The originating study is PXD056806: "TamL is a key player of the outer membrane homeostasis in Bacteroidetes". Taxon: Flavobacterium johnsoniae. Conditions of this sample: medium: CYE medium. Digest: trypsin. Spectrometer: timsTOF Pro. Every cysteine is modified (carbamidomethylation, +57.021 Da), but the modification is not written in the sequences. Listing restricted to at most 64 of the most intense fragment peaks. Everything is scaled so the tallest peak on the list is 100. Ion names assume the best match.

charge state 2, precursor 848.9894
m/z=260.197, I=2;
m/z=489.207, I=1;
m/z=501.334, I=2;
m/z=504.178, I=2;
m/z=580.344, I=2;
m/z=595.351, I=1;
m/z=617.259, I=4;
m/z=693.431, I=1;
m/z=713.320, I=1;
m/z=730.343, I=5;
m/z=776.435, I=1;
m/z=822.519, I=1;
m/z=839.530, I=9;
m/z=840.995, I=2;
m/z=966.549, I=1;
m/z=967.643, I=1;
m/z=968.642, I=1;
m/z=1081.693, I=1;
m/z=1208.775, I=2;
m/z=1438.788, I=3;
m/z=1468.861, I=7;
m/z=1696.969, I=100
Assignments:
260.197: y2 +IK
501.334: y4 +QL
839.530: y7 +PLQ
967.643: y8 +K
1208.775: y10 +QL
1468.861: y12 +ME
489.207: b4
617.259: b5 +Q
730.343: b6 +L
822.519: y7-NH3
713.320: b6-NH3
1696.969: precursor
504.178: int(DMEQ)
580.344: int(PLQQL)
693.431: int(PLQQLI)
968.642: y8 13C
Candidate: IDMEQLKPLQQLIK (confidence 0.99)
Modified residues: none | Precursor mass error: +2.9 ppm | Observed mass: 1695.964 Da | Order not shown by the fragments: I1-D2, M3-E4, P8-Q10, Q11-L12, I13-K14